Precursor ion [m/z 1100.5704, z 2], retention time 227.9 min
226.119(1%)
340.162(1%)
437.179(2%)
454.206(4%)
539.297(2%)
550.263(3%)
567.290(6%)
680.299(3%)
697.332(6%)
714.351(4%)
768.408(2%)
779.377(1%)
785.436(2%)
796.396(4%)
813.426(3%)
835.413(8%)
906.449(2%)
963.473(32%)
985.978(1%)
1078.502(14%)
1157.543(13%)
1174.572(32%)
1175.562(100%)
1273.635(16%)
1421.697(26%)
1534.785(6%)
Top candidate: LVPQNNLFVPN(+0.98)GAPVGEMFR
Conf.: good, 85%
Not ruled out: none found
Formula: C100H154N26O28S; Error: +5.3 ppm; Share of listed intensity explained: 73%; Cleavages seen: 7 of 19; Residues whose order the peaks leave open: L1-N6, F8-V9, P14-R20
Explained peaks: PQ internal = 226.119 | PQN internal = 340.162 | PQNN internal = 454.206 | PQNNL internal = 567.290 | y7 = 835.413 | y8 = 906.449 | y9 = 963.473 | y18-NH3++ = 985.978 | y10 = 1078.502 | y11-H2O = 1157.543 | y11 = 1175.562 | y13 = 1421.697 | y14 = 1534.785

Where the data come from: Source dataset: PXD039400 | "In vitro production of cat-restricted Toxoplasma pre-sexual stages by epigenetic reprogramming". The study covers Homo sapiens and Toxoplasma gondii RH. Sample conditions: strain: RH AP2XII-1 mAID / AP2XI-2 mAID; material: infected human foreskin fibroblast cells; genotype: AP2XII-1 and AP2XI-2 conditional double knockdown (auxin-inducible degron); treatment: indole-3-acetic acid (AP2 depletion); time: 48 h; medium: DMEM with 10% fetal bovine serum. Proteolysis: trypsin. The experiment used Q Exactive HF as its mass spectrometer.